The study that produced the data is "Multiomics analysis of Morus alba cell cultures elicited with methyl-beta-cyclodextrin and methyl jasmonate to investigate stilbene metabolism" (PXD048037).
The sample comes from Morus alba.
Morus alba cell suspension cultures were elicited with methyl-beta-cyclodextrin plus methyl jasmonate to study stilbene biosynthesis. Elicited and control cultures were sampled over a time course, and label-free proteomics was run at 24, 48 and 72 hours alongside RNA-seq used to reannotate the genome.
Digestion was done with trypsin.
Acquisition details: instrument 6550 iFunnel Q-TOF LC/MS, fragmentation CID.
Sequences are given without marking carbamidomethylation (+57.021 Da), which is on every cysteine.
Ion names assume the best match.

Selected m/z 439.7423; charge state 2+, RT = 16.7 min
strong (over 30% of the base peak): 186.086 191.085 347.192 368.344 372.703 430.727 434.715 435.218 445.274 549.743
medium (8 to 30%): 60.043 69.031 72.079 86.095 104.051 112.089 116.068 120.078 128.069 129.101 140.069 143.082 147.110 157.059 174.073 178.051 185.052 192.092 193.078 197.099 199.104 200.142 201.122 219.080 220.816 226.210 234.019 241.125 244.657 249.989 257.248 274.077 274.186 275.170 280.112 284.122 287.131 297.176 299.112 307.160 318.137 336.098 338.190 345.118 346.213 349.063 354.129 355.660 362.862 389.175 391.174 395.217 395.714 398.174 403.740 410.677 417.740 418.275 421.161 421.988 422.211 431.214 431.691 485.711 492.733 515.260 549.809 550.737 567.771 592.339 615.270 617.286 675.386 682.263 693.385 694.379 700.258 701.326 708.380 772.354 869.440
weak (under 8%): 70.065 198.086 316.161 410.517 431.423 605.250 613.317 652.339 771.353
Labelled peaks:
ion	m/z
y1+ +K	147.110
y2+ +Q	275.170
y3+ +A	346.213
y4+ +V	445.274
y5+ +F	592.339
y6+ +T	693.385
y6++	347.192
b2+ +AN	186.086
b3+ +T	287.131
y1-H2O+	129.101
y6-H2O+	675.386
y6-H2O++	338.190
y7-H2O++	395.217
b5-H2O+	515.260
prec-H2O++	430.727
immonium V	72.079
immonium F	120.078
Best candidate: ANTFVAQK
Estimated confidence: 98%
PTMs: none
Elemental formula: C39H63N11O12
Monoisotopic mass: 877.4658 Da
Share of listed intensity explained: 26%
Cleavages seen: 6 of 7
Precursor neutral mass: 877.470 Da